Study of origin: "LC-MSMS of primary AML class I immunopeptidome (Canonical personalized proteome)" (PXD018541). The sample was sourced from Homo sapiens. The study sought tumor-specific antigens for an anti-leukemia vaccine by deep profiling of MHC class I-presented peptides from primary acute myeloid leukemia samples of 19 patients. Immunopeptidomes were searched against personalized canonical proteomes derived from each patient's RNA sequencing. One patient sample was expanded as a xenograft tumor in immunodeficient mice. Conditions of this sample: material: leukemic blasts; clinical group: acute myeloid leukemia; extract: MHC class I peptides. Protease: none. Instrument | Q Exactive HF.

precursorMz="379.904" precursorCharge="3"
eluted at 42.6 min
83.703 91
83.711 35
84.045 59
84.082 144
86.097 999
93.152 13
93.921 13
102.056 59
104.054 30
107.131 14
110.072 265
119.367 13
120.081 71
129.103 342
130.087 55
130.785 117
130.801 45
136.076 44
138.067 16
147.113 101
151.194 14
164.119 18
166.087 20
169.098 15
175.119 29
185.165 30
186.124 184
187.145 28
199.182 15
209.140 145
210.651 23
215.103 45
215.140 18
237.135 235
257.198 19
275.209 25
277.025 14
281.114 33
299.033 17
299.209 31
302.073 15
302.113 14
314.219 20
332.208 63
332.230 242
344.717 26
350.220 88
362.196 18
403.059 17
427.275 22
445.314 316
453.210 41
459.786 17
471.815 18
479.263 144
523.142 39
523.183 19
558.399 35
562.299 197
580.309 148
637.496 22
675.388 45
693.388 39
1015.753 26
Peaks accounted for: 147.113 [y1]; 275.209 [y2]; 332.230 [y3]; 445.314 [y4]; 558.399 [y5]; 237.135 [b2]; 350.220 [b3]; 479.263 [b4]; 580.309 [b5]; 693.388 [b6]; 129.103 [y1-H2O]; 130.087 [y1-NH3]; 257.198 [y2-H2O]; 314.219 [y3-H2O]; 332.208 [b3-H2O]; 562.299 [b5-H2O]; 675.388 [b6-H2O]; 209.140 [a2]; 186.124 [int(GK)]; 187.145 [int(TL-CO)]; 215.140 [int(TL)]; 299.209 [int(IGK)]; 84.045 [immonium E-H2O]; 84.082 [immonium K-NH3]; 86.097 [immonium L/I]; 102.056 [immonium E]; 110.072 [immonium H]
Putative IDs:
- HVIETLIGKK (almost certain, 99%)
Modifications: none; Share of listed intensity explained: 79%; Precursor neutral mass: 1136.690 Da; Order not fixed by the main ion series: H1-V2